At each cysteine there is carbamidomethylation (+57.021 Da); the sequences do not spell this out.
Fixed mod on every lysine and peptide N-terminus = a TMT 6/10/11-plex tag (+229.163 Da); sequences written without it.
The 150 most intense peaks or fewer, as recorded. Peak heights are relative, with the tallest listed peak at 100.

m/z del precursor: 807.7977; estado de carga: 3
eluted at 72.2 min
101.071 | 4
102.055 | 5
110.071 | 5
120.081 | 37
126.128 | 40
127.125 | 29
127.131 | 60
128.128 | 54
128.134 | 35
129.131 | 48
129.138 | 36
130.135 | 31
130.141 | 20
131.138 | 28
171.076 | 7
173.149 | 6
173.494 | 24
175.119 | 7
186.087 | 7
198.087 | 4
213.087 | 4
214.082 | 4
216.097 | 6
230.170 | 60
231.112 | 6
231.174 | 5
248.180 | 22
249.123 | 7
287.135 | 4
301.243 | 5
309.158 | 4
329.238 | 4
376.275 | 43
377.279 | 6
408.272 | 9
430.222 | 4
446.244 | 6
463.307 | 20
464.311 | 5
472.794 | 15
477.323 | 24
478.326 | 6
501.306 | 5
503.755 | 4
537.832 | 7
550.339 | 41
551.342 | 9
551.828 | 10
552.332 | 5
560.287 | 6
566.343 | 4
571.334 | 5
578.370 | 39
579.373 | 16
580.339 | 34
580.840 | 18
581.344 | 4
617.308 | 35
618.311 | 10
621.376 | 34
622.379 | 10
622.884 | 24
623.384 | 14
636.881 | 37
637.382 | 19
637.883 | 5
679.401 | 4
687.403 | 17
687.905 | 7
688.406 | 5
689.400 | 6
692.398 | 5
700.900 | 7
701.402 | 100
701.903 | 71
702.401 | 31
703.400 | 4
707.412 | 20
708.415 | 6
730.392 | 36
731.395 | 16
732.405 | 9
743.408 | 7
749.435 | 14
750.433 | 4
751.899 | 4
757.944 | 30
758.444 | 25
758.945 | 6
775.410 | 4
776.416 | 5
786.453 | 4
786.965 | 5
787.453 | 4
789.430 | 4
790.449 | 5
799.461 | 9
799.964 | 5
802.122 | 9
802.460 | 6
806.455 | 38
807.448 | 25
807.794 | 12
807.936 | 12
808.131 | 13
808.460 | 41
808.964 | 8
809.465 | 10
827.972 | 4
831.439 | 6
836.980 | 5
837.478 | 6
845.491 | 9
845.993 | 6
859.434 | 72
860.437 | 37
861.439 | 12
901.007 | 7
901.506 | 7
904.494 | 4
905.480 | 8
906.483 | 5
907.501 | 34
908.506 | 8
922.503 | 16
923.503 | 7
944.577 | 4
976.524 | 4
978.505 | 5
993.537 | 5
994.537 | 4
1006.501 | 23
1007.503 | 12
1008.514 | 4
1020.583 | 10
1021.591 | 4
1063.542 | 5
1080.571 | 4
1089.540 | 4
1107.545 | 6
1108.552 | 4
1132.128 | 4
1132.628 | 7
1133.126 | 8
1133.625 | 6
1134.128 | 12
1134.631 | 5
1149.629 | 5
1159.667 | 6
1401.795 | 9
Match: VKEEGTGLELTGQASSK, 99%
Elemental formula: C96[13C]12H184N23[15N]3O35 | Precursor error: -0.8 ppm | Intensity explained: 58% | Backbone bonds with an ion: 14 of 16 | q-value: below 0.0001 | Residues whose order the peaks leave open: K2-E3, T11-G12
Fragment assignments:
701.40,b9++
701.90,b9++ isotope
230.17,intact tag
127.13,reporter
128.13,reporter
129.13,reporter
376.28,y1+
550.34,y3+
126.13,reporter
636.88,b8++
129.14,reporter
128.13,reporter
621.38,y4+
580.34,b7++
907.50,y7+
130.14,reporter
702.40,b9++ 2nd isotope
757.94,b10++
127.13,reporter
131.14,reporter
758.44,b10++ isotope
463.31,y2+
130.14,reporter
637.38,b8++ isotope
580.84,b7++ isotope
472.79,b4++
749.44,y5+
808.13,precursor+++ isotope
807.79,precursor+++
1020.58,y8+
551.83,b6++
622.38,y4+ isotope
1401.80,b9+
799.46,b11-H2O++
802.12,precursor-NH3+++
408.27,b3++
551.34,y3+ isotope
908.51,y7+ isotope
901.01,b13++
186.09,int GQ
901.51,b13++ isotope
758.95,b10++ 2nd isotope
377.28,y1+ isotope
802.46,precursor-NH3+++ isotope
216.10,int GTG
1159.67,b7+
837.48,b12++ isotope
102.06,imm. E
692.40,b9-H2O++
799.96,b11-H2O++ isotope
637.88,b8++ 2nd isotope
571.33,b7-H2O++
552.33,b6++ isotope
836.98,b12++
1149.63,y9+
301.24,a1+
231.17,intact tag isotope
464.31,y2+ isotope
501.31,b5++
329.24,b1+
581.34,b7++ 2nd isotope
827.97,b12-H2O++
789.43,y6-NH3+
287.14,int TGQ
1021.59,y8+ isotope
198.09,int GTG-H2O
101.07,imm. Q
944.58,b4+
750.43,y5+ isotope
Likely also present: SENGLEFTSSGSANTETTK [z=3] - b2+ 446.24, y2+ 477.32, b3+ 560.29, y3+ 578.37, b4+ 617.31, y4+ 707.41, b5+ 730.39, y5+ 808.46, b6+ 859.43, y6+ 922.50, y7+ 993.54, b7+ 1006.50, y8+ 1080.57, b8+ 1107.55

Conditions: The analysed material came from Sus scrofa domesticus. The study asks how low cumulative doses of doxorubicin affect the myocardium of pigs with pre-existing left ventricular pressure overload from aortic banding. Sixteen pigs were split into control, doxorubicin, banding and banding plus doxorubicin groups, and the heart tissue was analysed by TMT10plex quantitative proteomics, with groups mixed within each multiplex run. Sample conditions: strain: Large White; material: myocardial tissue. The proteins had been digested by trypsin. The spectra come from Orbitrap Fusion, and fragmentation was by HCD.